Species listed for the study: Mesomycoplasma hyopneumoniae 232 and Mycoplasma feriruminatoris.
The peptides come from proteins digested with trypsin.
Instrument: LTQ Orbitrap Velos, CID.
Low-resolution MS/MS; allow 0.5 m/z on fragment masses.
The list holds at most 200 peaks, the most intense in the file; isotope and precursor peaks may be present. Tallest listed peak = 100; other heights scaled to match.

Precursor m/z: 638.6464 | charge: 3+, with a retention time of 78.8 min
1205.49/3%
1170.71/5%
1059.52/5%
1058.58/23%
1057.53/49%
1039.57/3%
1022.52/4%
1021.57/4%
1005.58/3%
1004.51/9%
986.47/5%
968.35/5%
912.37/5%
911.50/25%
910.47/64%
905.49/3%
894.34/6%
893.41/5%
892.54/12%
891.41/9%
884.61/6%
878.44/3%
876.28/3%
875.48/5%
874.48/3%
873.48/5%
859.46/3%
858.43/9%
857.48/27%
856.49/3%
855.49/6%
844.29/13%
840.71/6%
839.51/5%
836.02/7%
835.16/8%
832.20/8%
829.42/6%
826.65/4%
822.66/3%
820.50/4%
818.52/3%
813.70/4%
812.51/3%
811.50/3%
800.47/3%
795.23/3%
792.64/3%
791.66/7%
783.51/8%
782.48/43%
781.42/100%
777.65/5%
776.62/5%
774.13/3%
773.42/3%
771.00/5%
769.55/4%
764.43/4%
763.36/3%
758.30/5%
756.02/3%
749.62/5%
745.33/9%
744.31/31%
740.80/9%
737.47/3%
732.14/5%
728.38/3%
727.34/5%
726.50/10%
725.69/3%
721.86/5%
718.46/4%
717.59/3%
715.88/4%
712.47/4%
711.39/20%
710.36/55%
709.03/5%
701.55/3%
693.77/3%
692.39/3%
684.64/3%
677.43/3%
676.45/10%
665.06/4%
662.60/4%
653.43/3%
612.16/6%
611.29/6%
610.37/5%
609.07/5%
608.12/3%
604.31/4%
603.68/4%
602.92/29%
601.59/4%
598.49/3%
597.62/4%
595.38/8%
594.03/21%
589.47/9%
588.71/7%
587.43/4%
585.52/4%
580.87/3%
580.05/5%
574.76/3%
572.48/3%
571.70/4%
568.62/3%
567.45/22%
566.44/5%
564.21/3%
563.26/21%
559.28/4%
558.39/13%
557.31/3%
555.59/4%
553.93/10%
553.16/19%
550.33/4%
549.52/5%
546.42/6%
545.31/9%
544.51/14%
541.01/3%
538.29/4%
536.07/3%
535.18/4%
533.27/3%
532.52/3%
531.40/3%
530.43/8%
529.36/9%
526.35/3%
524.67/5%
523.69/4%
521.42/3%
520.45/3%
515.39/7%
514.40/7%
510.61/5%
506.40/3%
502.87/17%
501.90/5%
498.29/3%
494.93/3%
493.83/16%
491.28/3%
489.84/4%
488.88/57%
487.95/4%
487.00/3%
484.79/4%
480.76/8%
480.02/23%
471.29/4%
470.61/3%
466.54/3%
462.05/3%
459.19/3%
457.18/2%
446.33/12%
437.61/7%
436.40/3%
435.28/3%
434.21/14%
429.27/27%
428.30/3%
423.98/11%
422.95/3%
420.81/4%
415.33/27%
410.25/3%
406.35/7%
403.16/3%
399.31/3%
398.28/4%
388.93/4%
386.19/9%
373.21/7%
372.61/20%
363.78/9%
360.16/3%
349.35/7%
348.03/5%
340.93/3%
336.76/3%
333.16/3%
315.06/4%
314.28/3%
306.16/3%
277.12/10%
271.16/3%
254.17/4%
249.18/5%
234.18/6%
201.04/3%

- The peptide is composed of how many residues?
  A total of 16 residues.

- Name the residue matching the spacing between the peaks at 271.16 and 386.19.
  Observed difference: 115.03. Matching residue: aspartate (D). Residue mass: 115.03.

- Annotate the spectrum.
  y2 234.18
y3 333.16
y4 434.21
y5 563.26
y6 710.36
y7 781.42
y8 910.47
y9 1057.53
y9^2 529.36
b2 271.16
b3 386.19
b6 744.31
b7 857.48
b7^2 429.27
b8 1004.51
b8^2 502.87
b9^2 567.45
b10^2 602.92
b11^2 676.45
b12^2 740.80
y15-18^2 891.41
b8-18^2 493.83
b9-18^2 558.39
b6^2 or b9-18^3 372.61
y4 M+1 435.28
y5 M+1 564.21
y6 M+1 711.39
b6 M+1 745.33
y7 M+1 782.48
b7 M+1 858.43
y8 M+1 911.50
b8 M+1 1005.58
y9 M+1 1058.58

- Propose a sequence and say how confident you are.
  NRDKDDIFEAFETVSK (0.99)

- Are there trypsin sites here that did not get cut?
  The peptide has 2, after R2 and K4.

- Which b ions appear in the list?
  b2, b3, b6, b7, b8, b9, b10, b11 and b12.

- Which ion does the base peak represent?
  The peak at m/z 781.42 comes from y7, that is, the last 7 residues (AFETVSK), charge 1+.

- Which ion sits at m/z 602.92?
  At m/z 602.92: b10^2, corresponding to the first 10 residues (NRDKDDIFEA), charge 2+.